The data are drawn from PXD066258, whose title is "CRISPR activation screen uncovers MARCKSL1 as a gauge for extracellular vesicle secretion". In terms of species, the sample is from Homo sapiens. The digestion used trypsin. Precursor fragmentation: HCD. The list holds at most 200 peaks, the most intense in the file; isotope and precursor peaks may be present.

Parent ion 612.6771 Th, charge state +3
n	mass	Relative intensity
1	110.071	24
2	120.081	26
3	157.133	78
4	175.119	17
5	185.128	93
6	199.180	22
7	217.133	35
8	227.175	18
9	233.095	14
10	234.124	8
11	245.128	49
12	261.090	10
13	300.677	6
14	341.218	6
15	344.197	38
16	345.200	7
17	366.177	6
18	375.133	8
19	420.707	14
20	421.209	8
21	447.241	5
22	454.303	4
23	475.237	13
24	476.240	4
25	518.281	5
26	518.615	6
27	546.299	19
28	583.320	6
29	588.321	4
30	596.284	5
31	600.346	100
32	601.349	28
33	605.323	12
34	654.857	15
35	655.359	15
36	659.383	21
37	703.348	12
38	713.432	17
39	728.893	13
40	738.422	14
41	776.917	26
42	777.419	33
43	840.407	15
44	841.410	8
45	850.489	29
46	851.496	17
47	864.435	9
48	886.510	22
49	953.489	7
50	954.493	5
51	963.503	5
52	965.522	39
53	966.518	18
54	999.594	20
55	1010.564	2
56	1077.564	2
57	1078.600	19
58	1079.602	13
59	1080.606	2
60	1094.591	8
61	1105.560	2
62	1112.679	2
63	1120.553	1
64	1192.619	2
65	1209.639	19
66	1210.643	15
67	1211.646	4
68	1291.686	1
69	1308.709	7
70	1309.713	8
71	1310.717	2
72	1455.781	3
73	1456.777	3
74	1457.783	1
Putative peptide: ALVPFVMIDHIPNTIR
Assignment confidence: almost certain, 99%
Modified residues: none
Mass error: -1.8 ppm
Intensity explained: 75%
Bonds covered: 11 of 15
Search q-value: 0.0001
Protein match: tRNA (32-2'-O)-methyltransferase regulator THADA (THADA, Q6YHU6)
Observed mass: 1835.009 Da
Fragment ions: 110.071: Imm-H, 120.081: Imm-F, 157.133: a2, 175.119: y1, 185.128: b2, 217.133: internal PF-CO, 245.128: internal PF, 300.677: y5(2+), 344.197: internal VPF, 345.200: internal VPF 13C, 366.177: internal IDH, 475.237: internal PFVM, 476.240: internal PFVM 13C, 518.281: y13(3+), 518.615: y13(3+) 13C, 583.320: y5-NH3, 588.321: internal PFVMI, 600.346: y5, 601.349: y5 13C, 605.323: y10(2+), 654.857: y11(2+), 655.359: y11(2+) 13C, 703.348: internal PFVMID, 713.432: y6, 776.917: y13(2+), 777.419: y13(2+) 13C, 850.489: y7, 851.496: y7 13C, 965.522: y8, 966.518: y8 13C, 1078.600: y9, 1079.602: y9 13C, 1080.606: y9 13C2, 1192.619: y10-NH3, 1209.639: y10, 1210.643: y10 13C, 1211.646: y10 13C2, 1291.686: y11-NH3, 1308.709: y11, 1309.713: y11 13C, 1310.717: y11 13C2, 1455.781: y12, 1456.777: y12 13C, 1457.783: y12 13C2